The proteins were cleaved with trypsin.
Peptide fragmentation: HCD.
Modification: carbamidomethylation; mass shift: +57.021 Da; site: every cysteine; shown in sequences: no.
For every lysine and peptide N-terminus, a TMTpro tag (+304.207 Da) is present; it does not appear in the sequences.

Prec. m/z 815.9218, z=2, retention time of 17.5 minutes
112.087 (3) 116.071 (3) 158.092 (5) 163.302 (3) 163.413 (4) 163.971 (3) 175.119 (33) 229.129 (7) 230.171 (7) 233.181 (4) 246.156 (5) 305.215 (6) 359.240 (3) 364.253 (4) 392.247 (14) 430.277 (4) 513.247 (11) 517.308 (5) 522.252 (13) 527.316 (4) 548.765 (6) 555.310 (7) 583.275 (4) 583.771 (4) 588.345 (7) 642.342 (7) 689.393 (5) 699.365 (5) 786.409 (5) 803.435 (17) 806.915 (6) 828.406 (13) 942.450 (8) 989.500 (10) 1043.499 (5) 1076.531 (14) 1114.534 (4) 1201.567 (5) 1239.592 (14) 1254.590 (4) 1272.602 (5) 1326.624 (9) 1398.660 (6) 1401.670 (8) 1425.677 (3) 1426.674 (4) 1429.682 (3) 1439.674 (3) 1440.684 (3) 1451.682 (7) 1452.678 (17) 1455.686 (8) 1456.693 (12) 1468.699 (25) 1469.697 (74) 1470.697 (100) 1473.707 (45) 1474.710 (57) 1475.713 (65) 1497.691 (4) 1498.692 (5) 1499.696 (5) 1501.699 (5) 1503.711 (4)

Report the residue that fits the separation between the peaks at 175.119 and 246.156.
Between the peaks lies a gap of 71.037, matching alanine (A), for which the residue mass is 71.037.

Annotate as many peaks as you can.
175.12 y1; 246.16 y2; 359.24 y3; 430.28 y4; 517.31 y5; 588.35 y6; 689.39 y7; 803.44 y8; 989.50 y10; 1076.53 y11; 1239.59 y12; 392.25 b1; 555.31 b2; 642.34 b3; 699.37 b4; 828.41 b5; 942.45 b6; 1043.50 b7; 1114.53 b8; 1201.57 b9; 1272.60 b10; 158.09 y1-NH3; 229.13 y2-NH3; 786.41 y8-NH3; 1254.59 b10-H2O; 364.25 a1; 527.32 a2; 806.92 precursor-H2O 2+; 112.09 immonium R-NH3; 305.22 cleaved tag

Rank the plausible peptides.
* SYSGENTASAIAR - 99%

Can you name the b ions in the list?
b1, b2, b3, b4, b5, b6, b7, b8, b9 and b10.